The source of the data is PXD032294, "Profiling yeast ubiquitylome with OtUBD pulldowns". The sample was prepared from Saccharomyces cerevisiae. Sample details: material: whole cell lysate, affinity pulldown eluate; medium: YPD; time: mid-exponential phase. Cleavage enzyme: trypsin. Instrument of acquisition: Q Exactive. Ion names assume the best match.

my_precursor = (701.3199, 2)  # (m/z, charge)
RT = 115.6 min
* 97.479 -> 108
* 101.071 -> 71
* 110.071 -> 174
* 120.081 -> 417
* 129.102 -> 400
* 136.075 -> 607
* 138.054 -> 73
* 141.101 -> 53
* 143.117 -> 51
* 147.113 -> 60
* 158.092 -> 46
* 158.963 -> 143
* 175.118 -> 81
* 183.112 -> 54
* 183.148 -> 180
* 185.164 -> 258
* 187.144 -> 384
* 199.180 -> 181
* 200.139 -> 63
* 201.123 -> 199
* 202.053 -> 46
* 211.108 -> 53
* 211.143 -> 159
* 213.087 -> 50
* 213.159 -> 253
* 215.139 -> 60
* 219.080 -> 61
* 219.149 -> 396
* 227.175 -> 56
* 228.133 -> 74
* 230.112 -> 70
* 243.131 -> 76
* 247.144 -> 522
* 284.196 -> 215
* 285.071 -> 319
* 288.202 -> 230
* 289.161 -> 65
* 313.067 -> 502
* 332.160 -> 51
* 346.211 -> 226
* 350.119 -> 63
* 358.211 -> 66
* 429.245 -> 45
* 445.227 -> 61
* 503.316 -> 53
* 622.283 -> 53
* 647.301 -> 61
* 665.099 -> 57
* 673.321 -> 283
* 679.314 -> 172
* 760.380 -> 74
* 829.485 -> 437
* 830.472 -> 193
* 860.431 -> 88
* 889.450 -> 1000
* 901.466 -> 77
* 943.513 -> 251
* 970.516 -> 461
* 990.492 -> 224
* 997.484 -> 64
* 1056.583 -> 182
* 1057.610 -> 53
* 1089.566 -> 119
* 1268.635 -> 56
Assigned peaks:
y1: 175.118
y2: 289.161
y5: 679.314
y7: 889.450
y7^2: 445.227
y8: 990.492
y9: 1089.566
b2: 313.067
y1-17: 158.092
a2: 285.071
int(C(mmts)VT): 350.119
int(PIF): 358.211
F immonium: 120.081
Y immonium: 136.075
Sequence: YC(mmts)VTPIFNENR (prob. 0.99)
Modifications: methylthio (MMTS) blocking on C2
Monoisotopic mass: 1400.6217 Da
Error: +2.5 ppm
Cleavages seen: 6 of 10
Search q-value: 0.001
Protein: Probable tubulin--tyrosine ligase PBY1 (PBY1, P38254)
Observed mass: 1400.625 Da